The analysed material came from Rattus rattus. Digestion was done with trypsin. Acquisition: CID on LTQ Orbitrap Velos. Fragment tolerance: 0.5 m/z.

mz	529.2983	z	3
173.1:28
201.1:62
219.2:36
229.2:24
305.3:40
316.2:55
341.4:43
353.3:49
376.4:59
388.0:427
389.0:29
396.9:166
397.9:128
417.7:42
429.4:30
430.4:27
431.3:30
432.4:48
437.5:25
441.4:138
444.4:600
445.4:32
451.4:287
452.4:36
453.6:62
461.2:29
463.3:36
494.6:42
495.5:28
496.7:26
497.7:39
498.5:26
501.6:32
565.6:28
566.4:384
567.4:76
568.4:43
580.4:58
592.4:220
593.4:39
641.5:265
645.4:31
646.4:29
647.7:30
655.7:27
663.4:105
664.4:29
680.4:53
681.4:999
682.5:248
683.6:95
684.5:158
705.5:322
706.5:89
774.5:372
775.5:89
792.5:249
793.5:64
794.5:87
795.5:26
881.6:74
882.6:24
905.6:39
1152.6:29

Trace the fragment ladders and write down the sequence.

The uncharged mass of the precursor at m/z 529.2983 (3+) is 1584.873 Da.

Start at 19.018 (water plus a proton) and follow the y series from the C-terminus:
y1 451.4: +432.4 = K(+304.21)
y2 566.4: +115.0 = D
y3 681.4: +115.0 = D
y4 794.5: +113.1 = L/I
y5 881.6: +87.1 = S
What is left from the last y ion to MH+: 704.3 = unidentified residues

In the b series, reading runs from the N-terminus and begins at a proton (1.007):
b1 376.4: +375.4 = A with the terminal +304.21
b2 463.3: +86.9 = S
b3 592.4: +129.1 = E
b4 705.5: +113.1 = L/I
b5 792.5: +87.0 = S
b6 905.6: +113.1 = L/I
Subtract the last b ion from the whole peptide (MH+, less water): 662.3 = unidentified residues

We match the spectrum to [+304.2054]-ASEISIDDK[+304.2054], calculated mass 1584.882 Da. These steps cannot tell L from I.

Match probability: 0.99
Peak identities:
- y3++, 341.4
- b4++, 353.3
- b1, 376.4
- b5-H2O++, 388.0
- b5++, 396.9
- y5++, 441.4
- b6-H2O++, 444.4
- y1, 451.4
- y1 M+1, 452.4
- b2, 463.3
- y2, 566.4
- y2 M+1, 567.4
- b3, 592.4
- b3 M+1, 593.4
- y3-H2O, 663.4
- y3, 681.4
- y3 M+1, 682.5
- b4, 705.5
- b4 M+1, 706.5
- b5-H2O, 774.5
- b5-H2O M+1, 775.5
- b5, 792.5
- b5 M+1, 793.5
- y4, 794.5
- y4 M+1, 795.5
- y5, 881.6
- y5 M+1, 882.6
- b6, 905.6